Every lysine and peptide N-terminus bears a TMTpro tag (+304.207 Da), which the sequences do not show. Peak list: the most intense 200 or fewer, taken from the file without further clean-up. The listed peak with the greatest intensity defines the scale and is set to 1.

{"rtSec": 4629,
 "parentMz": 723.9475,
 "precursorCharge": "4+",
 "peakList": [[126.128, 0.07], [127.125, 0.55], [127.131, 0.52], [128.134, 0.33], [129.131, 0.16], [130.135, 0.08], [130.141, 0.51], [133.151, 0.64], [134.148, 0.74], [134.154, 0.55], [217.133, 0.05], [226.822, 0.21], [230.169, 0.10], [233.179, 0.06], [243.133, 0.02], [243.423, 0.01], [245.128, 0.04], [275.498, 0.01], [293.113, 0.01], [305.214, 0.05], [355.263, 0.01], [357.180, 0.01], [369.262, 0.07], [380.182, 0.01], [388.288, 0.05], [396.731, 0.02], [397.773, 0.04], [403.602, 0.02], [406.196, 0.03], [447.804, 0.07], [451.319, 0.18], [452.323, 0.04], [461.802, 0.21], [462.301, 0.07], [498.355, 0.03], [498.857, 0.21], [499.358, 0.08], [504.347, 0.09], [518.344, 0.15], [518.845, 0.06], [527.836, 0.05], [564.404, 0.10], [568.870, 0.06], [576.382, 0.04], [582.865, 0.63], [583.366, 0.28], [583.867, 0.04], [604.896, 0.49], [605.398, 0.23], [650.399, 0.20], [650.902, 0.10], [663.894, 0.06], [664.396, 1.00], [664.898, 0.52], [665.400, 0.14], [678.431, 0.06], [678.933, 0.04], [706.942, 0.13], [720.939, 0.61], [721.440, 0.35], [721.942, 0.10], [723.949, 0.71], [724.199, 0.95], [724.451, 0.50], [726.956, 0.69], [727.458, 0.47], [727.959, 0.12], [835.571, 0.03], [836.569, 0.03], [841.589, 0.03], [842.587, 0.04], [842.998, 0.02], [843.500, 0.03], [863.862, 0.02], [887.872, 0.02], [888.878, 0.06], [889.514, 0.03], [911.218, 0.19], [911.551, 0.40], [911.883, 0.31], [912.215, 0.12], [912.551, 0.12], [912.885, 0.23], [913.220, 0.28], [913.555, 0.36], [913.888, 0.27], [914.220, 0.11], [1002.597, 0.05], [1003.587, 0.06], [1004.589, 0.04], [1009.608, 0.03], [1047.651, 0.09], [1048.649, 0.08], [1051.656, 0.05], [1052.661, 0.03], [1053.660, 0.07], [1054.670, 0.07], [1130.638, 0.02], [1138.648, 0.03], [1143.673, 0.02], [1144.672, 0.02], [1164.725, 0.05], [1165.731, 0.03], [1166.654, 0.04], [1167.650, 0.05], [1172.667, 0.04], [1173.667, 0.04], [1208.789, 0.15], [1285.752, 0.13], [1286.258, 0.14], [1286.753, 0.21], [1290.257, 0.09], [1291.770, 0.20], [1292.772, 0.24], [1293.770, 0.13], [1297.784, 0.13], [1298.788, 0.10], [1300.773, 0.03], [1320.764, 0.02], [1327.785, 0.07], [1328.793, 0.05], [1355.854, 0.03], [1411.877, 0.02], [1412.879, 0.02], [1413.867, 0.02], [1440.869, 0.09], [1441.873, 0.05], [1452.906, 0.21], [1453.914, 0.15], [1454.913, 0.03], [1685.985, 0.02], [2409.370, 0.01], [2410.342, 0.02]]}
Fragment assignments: [(451.319, "y1"), (564.404, "y2"), (498.857, "y3^2+"), (1208.789, "y5"), (604.896, "y5^2+"), (403.602, "y5^3+"), (1355.854, "y6"), (678.431, "y6^2+"), (1452.906, "y7"), (726.956, "y7^2+"), (369.262, "b1^2+"), (397.773, "b2^2+"), (461.802, "b3^2+"), (518.344, "b4^2+"), (1164.725, "b5"), (582.865, "b5^2+"), (1327.785, "b6"), (664.396, "b6^2+"), (1440.869, "b7"), (720.939, "b7^2+"), (842.998, "b9^2+"), (1412.879, "a7"), (723.949, "parent^4+"), (217.133, "int. PF-CO"), (243.133, "int. IE"), (245.128, "int. PF"), (293.113, "int. EY"), (406.196, "int. IEY"), (889.514, "int. PFPDK"), (1002.597, "int. PFPDKL"), (305.214, "cleaved tag"), (126.128, "reporter ion"), (127.125, "reporter ion"), (127.131, "reporter ion"), (128.134, "reporter ion"), (129.131, "reporter ion"), (130.135, "reporter ion"), (130.141, "reporter ion"), (133.151, "reporter ion"), (134.148, "reporter ion"), (134.154, "reporter ion"), (452.323, "y1 isotope"), (462.301, "b3^2+ isotope"), (499.358, "y3^2+ isotope"), (518.845, "b4^2+ isotope"), (583.366, "b5^2+ isotope"), (583.867, "b5^2+ 2nd isotope"), (605.398, "y5^2+ isotope"), (664.898, "b6^2+ isotope"), (665.400, "b6^2+ 2nd isotope"), (678.933, "y6^2+ isotope"), (721.440, "b7^2+ isotope"), (721.942, "b7^2+ 2nd isotope"), (724.199, "parent^4+ isotope"), (724.451, "parent^4+ 2nd isotope"), (727.458, "y7^2+ isotope"), (727.959, "y7^2+ 2nd isotope"), (843.500, "b9^2+ isotope"), (1165.731, "b5 isotope"), (1328.793, "b6 isotope"), (1441.873, "b7 isotope"), (1453.914, "y7 isotope"), (1454.913, "y7 2nd isotope")]
Peptide call: KGQIEYIPFPDKLK
Confidence in the match: 99%
PTMs: only the fixed ones; Calculated mass: 2891.7631 Da; Mass error: -0.8 ppm; Explained intensity: 70%; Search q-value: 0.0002; Observed mass: 2891.761 Da; Order taken from the database: P10-D11

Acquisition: The peptides come from proteins digested with trypsin. Spectra were acquired on Orbitrap Fusion Lumos.